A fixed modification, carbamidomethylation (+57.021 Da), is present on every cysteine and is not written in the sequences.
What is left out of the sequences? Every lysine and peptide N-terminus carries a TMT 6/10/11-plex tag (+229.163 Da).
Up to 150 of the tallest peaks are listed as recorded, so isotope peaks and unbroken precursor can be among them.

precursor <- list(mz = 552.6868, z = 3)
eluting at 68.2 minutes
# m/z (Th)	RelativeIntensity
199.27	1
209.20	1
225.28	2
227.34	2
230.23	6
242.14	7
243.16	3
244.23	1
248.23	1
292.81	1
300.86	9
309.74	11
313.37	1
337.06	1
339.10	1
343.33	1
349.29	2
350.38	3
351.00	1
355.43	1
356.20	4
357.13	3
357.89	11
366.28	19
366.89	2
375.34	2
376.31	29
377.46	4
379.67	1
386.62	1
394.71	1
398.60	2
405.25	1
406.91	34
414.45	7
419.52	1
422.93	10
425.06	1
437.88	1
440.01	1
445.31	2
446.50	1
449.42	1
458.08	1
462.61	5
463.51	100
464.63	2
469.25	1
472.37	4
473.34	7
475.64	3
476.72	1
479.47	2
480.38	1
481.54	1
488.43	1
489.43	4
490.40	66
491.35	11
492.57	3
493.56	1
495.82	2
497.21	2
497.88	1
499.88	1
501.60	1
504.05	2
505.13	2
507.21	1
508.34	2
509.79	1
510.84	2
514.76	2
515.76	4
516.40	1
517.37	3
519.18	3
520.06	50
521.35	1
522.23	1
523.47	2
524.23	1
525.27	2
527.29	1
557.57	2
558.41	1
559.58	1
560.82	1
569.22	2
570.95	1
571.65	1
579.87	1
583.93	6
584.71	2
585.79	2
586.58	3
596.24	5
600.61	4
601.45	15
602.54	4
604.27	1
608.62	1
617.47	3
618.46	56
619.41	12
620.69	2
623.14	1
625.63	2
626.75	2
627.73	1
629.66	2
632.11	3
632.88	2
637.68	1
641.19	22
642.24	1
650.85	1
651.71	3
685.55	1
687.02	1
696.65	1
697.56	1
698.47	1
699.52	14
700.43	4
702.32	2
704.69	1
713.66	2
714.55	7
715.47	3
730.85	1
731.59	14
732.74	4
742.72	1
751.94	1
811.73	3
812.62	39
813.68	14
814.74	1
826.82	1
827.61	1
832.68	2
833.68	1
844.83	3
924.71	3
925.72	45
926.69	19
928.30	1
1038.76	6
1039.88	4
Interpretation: LENILILQNK, 0.99
Monoisotopic mass: 1655.0387 Da | Precursor error: -0.1 ppm | Bonds covered: 6 of 9 | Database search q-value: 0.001 | Protein match: protein-synthesizing GTPase (PCAL00307_LOCUS22628, A0A7S4A8Q2) | Protein's organism: Pelagomonas calceolata | Observed mass: 1655.039 Da
What each peak is: 463.51 is b6++; 490.40 is y2+; 618.46 is y3+; 520.06 is b7++; 925.72 is b6+; 812.62 is b5+; 406.91 is b5++; 376.31 is y1+; 641.19 is b9++; 926.69 is b6+ M+1; 366.28 is y4++; 601.45 is y3-NH3+; 699.52 is b4+; 731.59 is y4+; 813.68 is b5+ M+1; 619.41 is y3+ M+1; 309.74 is y3++; 491.35 is y2+ M+1; 422.93 is y5++; 473.34 is y2-NH3+; 714.55 is y4-NH3+; 1038.76 is b7+; 1039.88 is b7+ M+1; 700.43 is b4+ M+1; 602.54 is y3-NH3+ M+1; 732.74 is y4+ M+1; 377.46 is y1+ M+1; 715.47 is y4-NH3+ M+1

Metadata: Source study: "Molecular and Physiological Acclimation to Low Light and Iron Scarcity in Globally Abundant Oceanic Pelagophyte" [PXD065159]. The sample originates from Pelagomonas calceolata. Sample details: strain: CCMP1756; material: cells; medium: Aquil synthetic seawater; mixed conditions: iron replete, deplete and resupply at high and low light, day and night, plus pooled reference; fraction: 10. Digestion was done with trypsin. Setup: LTQ Orbitrap Velos, CID. The fragment scans are low resolution (about ±0.5 m/z).